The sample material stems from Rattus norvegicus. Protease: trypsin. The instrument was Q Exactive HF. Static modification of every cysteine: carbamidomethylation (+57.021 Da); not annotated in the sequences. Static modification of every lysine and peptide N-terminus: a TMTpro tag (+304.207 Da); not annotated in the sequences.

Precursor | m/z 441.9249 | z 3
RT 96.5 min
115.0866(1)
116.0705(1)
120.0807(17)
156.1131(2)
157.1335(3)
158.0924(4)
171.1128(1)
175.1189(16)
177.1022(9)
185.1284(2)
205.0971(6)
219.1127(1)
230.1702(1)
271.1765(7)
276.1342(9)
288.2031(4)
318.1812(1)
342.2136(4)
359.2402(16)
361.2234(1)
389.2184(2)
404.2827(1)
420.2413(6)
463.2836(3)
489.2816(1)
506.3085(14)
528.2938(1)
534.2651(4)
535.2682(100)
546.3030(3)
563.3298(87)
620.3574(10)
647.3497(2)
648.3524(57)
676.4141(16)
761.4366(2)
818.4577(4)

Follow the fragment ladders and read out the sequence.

The precursor at m/z 441.9249 with charge 3+ has a neutral mass of 1322.753 Da.

Beginning at water plus a proton (19.018), read the y ions from the C-terminus:
y1 175.1189: +156.1011 = R
y2 288.2031: +113.0842 = L/I
y3 359.2402: +71.0371 = A
y4 506.3085: +147.0683 = F
y5 563.3298: +57.0213 = G
y6 676.4141: +113.0843 = L/I
From the last y ion to the whole peptide (MH+): 647.35 = a gap of unknown composition

b ladder from the N-terminus, baseline proton = 1.007:
b1 420.2413: +419.2340 = D with the terminal +304.21
b2 535.2682: +115.0269 = D
b3 648.3524: +113.0842 = L/I
b4 761.4366: +113.0842 = L/I
b5 818.4577: +57.0211 = G

The spectrum is assigned to DDLLGFALR, calculated mass 1322.752 Da. The steps do not tell L from I, so the letters chosen there are not shown by the ladders.

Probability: 0.99
Identified fragments: y1 = 175.1189; y2 = 288.2031; y3 = 359.2402; y4 = 506.3085; y5 = 563.3298; y6 = 676.4141; b1 = 420.2413; b2 = 535.2682; b3 = 648.3524; b4 = 761.4366; b5 = 818.4577; y1-NH3 = 158.0924; y2-NH3 = 271.1765; y3-NH3 = 342.2136; y4-NH3 = 489.2816; y5-NH3 = 546.3030; a3 = 620.3574; int(AL-CO) = 157.1335; int(LG) = 171.1128; int(GF-CO) = 177.1022; int(AL) = 185.1284; int(GF) = 205.0971; int(FA) = 219.1127; int(GFA) = 276.1342; int(LGF) = 318.1812; int(LGFA) = 389.2184; F immonium = 120.0807